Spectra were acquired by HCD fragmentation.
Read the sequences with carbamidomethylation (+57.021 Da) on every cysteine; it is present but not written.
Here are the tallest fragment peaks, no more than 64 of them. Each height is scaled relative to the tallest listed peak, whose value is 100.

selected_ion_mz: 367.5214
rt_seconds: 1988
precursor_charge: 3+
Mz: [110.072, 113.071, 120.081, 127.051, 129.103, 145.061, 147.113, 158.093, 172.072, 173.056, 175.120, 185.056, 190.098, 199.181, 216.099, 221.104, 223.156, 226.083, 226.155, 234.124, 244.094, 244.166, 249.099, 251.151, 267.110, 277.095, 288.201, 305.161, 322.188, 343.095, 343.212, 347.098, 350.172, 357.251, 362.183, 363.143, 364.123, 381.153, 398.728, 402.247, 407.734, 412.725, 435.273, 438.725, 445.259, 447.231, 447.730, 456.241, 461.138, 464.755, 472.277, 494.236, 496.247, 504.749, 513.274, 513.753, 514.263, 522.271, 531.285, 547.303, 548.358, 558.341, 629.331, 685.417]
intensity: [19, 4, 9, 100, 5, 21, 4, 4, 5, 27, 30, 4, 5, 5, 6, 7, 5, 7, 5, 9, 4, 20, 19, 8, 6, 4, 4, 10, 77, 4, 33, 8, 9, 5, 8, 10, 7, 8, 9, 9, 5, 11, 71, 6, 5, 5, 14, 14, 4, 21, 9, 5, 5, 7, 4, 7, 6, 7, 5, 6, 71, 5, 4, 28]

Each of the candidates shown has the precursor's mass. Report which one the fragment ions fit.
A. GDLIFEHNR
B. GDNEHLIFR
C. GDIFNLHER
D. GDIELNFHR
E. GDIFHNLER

B

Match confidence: 99%
What each peak is: 322.188 = y2 | 548.358 = y4 | 435.273 = y3 | 343.212 = y5++ | 175.120 = y1 | 685.417 = y5 | 173.056 = b2 | 464.755 = y7++ | 145.061 = a2 | 110.072 = immonium H | 249.099 = int EH-H2O | 456.241 = y7-NH3++ | 363.143 = int NEH-H2O | 305.161 = y2-NH3 | 120.081 = immonium F | 398.728 = y6-H2O++ | 251.151 = int HL | 381.153 = int NEH | 513.753 = y8-NH3++ | 226.083 = int NE-H2O | 522.271 = y8++ | 216.099 = int NE-CO | 267.110 = int EH | 407.734 = y6++ | 223.156 = int HL-CO | 494.236 = int NEHL | 158.093 = y1-NH3 | 244.094 = int NE